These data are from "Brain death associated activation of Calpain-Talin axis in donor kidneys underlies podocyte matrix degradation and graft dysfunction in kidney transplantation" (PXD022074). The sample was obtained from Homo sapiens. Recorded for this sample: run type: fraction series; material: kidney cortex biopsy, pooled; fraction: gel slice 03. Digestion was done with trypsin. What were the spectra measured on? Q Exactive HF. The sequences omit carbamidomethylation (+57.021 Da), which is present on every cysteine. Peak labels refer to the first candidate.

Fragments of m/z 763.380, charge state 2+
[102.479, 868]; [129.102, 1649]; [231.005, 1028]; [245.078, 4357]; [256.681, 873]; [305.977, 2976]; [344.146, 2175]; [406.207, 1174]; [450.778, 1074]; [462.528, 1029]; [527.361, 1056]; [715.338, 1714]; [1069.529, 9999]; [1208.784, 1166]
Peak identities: 715.338 (y6); 1069.529 (y10); 245.078 (b2 +ED); 344.146 (b3 +V); 406.207 (y7-NH3^2)
Sequences that fit:
- EDVIPSGIPQAEDR: fairly high, 90%
Modified residues: none
Chemical formula: C64H104N18O25
Monoisotopic mass: 1524.7420 Da
Bond coverage: 4 of 13
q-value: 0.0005
Protein: Nesprin-1 (SYNE1, Q8NF91)
Protein positions: 3557-3570
Taxon: Homo sapiens
Order not shown by the fragments: E1-D2, P5-I8, P9-R14